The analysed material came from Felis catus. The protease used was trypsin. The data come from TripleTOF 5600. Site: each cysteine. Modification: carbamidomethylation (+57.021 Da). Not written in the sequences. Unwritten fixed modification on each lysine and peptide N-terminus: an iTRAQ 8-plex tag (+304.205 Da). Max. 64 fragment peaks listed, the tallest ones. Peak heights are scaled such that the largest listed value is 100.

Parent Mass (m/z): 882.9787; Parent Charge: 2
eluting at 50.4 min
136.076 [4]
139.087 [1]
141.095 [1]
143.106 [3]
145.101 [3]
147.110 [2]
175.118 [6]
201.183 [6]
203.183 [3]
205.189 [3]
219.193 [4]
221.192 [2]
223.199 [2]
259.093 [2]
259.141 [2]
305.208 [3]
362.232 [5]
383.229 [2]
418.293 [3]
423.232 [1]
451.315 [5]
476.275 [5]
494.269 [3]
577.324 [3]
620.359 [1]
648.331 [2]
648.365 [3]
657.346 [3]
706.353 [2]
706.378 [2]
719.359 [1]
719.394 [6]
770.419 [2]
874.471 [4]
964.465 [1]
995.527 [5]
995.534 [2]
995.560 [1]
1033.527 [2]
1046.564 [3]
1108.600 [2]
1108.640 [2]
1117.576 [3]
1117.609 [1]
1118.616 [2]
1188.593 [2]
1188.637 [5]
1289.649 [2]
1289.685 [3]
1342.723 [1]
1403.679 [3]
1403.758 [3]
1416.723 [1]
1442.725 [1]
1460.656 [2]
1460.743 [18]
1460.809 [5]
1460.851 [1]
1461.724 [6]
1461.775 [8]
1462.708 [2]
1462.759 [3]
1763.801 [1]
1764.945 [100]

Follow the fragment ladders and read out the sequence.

The precursor at m/z 882.9787, charge 2+, has a neutral mass of 1763.943 Da.

y series from the C-terminal end, starting value H2O + H+ (19.018):
y1 175.118: +156.100 = R
y3 423.232: +248.114 = a gap consistent with F + T
y4 494.269: +71.037 = A
y5 657.346: +163.077 = Y
y6 770.419: +113.073 = L/I
y8 1046.564: +276.145 = a gap consistent with L/I + Y
y9 1117.609: +71.045 = A
y10 1188.637: +71.028 = A
y11 1289.685: +101.048 = T
From the last y ion to the intact peptide (MH+): 475.27 = a gap consistent with G + N, after taking off the terminal +304.21

b series, N-terminal residue first, counted from a proton (1.007):
b1 362.232: +361.225 = G with the terminal +304.21
b2 476.275: +114.043 = N
b3 577.324: +101.049 = T
b4 648.365: +71.041 = A
b5 719.394: +71.029 = A
b7 995.534: +276.140 = a gap consistent with L/I + Y
b(n) 1342.723: +347.189 = residues left unassigned
From the final b ion to the whole peptide (MH+ minus water): 404.22 = residues left unassigned

Combined: GNTAA{276.140}LYA{248.114}R. These steps give only the mass of each gap. Any L could be I.

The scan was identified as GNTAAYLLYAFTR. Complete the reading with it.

The gap of 276.140 is YL, calculated 276.147.
The gap of 248.114 is FT, calculated 248.116.
The peptide's calculated mass is 1763.951 Da.

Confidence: 99%
Matched peaks: 136.076 immonium Y, 175.118 y1+, 259.141 y2-NH3+, 362.232 b1+, 423.232 y3+, 476.275 b2+, 494.269 y4+, 577.324 b3+, 648.365 b4+, 657.346 y5+, 719.394 b5+, 770.419 y6+, 874.471 p-NH3++, 995.534 b7+, 1046.564 y8+, 1108.640 b8+, 1117.609 y9+, 1188.637 y10+, 1289.685 y11+, 1342.723 b10+, 1764.945 p+